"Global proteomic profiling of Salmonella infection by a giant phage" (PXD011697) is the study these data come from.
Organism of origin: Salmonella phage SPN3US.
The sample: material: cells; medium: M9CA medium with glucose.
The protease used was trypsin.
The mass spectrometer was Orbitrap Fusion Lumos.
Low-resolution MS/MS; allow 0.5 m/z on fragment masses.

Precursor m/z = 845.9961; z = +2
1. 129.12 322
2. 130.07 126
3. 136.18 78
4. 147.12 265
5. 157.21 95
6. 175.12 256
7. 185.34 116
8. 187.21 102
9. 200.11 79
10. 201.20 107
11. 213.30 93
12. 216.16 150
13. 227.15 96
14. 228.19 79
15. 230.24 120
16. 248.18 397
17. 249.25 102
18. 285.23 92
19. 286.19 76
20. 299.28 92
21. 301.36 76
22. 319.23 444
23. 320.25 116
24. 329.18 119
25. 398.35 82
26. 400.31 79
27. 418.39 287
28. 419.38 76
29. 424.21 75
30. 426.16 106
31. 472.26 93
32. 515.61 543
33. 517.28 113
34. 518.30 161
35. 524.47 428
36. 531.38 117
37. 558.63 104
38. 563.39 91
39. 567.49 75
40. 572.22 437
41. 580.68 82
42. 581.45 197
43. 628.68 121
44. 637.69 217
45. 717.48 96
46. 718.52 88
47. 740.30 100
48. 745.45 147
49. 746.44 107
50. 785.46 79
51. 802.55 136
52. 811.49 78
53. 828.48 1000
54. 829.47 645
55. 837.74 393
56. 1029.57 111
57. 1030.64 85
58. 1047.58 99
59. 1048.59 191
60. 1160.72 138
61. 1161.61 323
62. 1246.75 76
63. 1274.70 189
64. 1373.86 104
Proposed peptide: RQLSFLTNSLLVATK [99%]
Elemental formula: C76H131N21O22; Share of listed intensity explained: 40%; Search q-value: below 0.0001; From protein: UvsX protein (SPN3US_0216, G5DEV9); Precursor neutral mass: 1689.978 Da
Identified fragments: 129.12: a1; 147.12: y1; 230.24: y2-H2O; 248.18: y2; 285.23: b2; 301.36: y3-H2O; 319.23: y3; 398.35: b3; 400.31: y4-H2O; 418.39: y4; 419.38: y4 iso1; 524.47: b9^2+; 531.38: y5; 717.48: a6; 745.45: b6; 828.48: b7-H2O or y8-NH3; 1029.57: b9-H2O; 1030.64: b9-H2O iso1; 1047.58: b9; 1160.72: b10